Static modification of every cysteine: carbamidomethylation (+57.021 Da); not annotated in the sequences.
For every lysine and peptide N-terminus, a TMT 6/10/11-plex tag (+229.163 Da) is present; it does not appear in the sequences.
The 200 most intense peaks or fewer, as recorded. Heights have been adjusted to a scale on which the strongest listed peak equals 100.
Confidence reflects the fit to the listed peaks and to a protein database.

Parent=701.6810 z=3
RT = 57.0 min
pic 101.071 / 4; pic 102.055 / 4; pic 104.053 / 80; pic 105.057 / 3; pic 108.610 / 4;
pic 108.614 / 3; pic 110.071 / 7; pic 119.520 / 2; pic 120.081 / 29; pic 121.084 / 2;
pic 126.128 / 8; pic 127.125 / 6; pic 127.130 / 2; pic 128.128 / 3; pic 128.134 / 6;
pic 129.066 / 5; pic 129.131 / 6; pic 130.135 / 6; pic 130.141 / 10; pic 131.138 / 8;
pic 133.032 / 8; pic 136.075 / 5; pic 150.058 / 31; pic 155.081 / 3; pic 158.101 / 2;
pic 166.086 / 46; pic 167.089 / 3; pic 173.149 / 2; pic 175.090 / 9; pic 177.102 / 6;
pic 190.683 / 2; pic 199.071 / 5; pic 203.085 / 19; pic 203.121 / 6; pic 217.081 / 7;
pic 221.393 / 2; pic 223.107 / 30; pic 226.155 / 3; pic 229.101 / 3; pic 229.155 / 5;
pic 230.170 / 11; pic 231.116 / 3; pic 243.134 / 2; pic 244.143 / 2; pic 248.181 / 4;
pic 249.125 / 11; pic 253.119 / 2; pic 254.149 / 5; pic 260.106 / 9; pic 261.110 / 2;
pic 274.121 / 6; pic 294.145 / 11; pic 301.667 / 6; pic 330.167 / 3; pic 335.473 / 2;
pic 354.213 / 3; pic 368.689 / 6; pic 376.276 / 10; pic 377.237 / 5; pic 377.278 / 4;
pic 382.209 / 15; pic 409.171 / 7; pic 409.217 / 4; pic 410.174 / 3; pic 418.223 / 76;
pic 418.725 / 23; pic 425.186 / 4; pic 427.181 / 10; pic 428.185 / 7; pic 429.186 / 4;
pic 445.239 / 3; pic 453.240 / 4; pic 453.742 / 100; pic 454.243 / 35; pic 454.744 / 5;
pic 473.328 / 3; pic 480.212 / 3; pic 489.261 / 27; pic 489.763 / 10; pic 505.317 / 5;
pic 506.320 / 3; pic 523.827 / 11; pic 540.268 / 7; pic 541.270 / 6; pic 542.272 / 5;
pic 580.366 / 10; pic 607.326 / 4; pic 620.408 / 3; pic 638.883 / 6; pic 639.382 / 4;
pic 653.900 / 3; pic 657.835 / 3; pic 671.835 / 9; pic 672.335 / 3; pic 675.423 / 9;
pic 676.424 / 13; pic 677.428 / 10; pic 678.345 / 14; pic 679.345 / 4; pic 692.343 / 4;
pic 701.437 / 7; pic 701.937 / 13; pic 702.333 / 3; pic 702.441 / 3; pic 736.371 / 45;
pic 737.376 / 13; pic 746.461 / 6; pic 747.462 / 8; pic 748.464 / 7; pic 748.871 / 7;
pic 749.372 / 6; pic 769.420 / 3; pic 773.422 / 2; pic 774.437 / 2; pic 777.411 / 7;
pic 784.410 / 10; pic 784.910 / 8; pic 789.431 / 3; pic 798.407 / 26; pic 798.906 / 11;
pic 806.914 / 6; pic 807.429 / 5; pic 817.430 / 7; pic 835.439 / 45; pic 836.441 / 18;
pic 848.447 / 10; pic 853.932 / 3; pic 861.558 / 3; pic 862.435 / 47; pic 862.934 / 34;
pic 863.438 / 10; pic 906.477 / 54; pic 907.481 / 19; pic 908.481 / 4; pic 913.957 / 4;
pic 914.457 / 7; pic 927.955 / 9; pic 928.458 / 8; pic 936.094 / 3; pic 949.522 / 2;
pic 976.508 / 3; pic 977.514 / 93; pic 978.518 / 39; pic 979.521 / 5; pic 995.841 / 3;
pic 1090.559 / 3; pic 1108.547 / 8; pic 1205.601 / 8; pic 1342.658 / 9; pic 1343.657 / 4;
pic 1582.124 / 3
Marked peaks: 150.058 y1, 249.125 y2, 377.237 b1, 678.345 b3, 777.411 b4, 848.447 b5, 1205.601 b8, 1342.658 b9, 671.835 b9^2+, 748.871 b11^2+, 798.407 b12^2+, 862.435 b13^2+, 927.955 b14^2+, 231.116 y2-H2O, 254.149 int PGV, 382.209 int PGVQ, 101.071 immonium Q, 102.055 immonium E, 104.053 immonium M, 110.071 immonium H, 120.081 immonium F, 230.170 cleaved tag, 126.128 tag reporter, 127.125 tag reporter, 127.130 tag reporter, 128.128 tag reporter, 128.134 tag reporter, 129.131 tag reporter, 130.135 tag reporter, 130.141 tag reporter, 131.138 tag reporter, 105.057 immonium M isotope, 121.084 immonium F isotope, 672.335 b9^2+ isotope, 679.345 b3 isotope, 749.372 b11^2+ isotope, 798.906 b12^2+ isotope, 862.934 b13^2+ isotope, 863.438 b13^2+ 2nd isotope, 928.458 b14^2+ isotope, 1343.657 b9 isotope
Possible identities: {"FWDVALEDHPGVQMVM": "firm, 99%"}
Modified residues: only the fixed ones | Calculated mass: 2102.0168 Da | Precursor error: +2.1 ppm | Bond coverage: 11 of 15 | From protein: sulfate adenylyltransferase (sat, A0A6P1ZKR7) | Protein positions: 144-159 | Species: Oceanidesulfovibrio marinus

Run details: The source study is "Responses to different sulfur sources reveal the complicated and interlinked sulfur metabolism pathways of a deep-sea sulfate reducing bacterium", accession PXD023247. The sample was obtained from Oceanidesulfovibrio marinus. Conditions of this sample: run type: fraction series; strain: CS1; material: cells. Peptides were produced with trypsin as the protease. Recorded with HCD fragmentation (instrument: Q Exactive Plus).